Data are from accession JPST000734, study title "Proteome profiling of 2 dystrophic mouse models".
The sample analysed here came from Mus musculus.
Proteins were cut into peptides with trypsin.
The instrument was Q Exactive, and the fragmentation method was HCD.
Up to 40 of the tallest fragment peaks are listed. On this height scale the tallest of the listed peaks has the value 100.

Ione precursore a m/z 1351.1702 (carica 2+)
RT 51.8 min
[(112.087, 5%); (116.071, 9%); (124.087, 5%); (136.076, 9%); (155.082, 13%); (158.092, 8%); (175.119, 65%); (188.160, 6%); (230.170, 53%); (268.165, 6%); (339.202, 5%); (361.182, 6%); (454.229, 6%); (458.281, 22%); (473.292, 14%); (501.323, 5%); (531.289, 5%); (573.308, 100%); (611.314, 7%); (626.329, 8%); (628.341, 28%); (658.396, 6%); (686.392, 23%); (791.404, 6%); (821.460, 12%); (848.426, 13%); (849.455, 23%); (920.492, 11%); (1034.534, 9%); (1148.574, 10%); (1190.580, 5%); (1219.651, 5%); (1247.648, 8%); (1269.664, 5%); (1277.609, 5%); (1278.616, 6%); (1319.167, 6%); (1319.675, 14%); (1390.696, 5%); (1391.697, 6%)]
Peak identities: b2 = 573.31, y1 = 175.12, tag ion = 230.17, y6 = 628.34, b3 = 686.39, b4 = 849.46, b1 = 458.28, prec-CH4SO++ M+1 = 1319.68, PG internal = 155.08, a4 = 821.46, b5 = 920.49, b7 = 1148.57, b6 = 1034.53, imm(Y) = 136.08, b8 = 1247.65, y1-NH3 = 158.09, y6-NH3 = 611.31, y14-CH4SO M+1 = 1391.70, y13-CH4SO M+1 = 1278.62, PGI internal = 268.17, y3 = 361.18, y7 = 791.40, a3 = 658.40, PGIAD internal = 454.23, prec-CH4SO++ = 1319.17, y5 = 531.29, y13-CH4SO = 1277.61, imm(R-NH3) = 112.09, y12-CH4SO = 1190.58, PGIA internal = 339.20, y14-CH4SO = 1390.70, a8 = 1219.65
Best candidate: [+229.1629]-K[+100.0160]DLYANNVLSGGTTM[+15.9949]YPGIADR, strong, 90%
PTMs: a TMT 6/10/11-plex tag on the N-terminus, succinylation on K1 and oxidation on M15
Formula: C114[13C]4H186N29[15N]O40S
Calculated mass: 2700.3268 Da
Measured neutral mass: 2700.326 Da
Order not shown by the fragments: L9-M15, G18-I19, A20-D21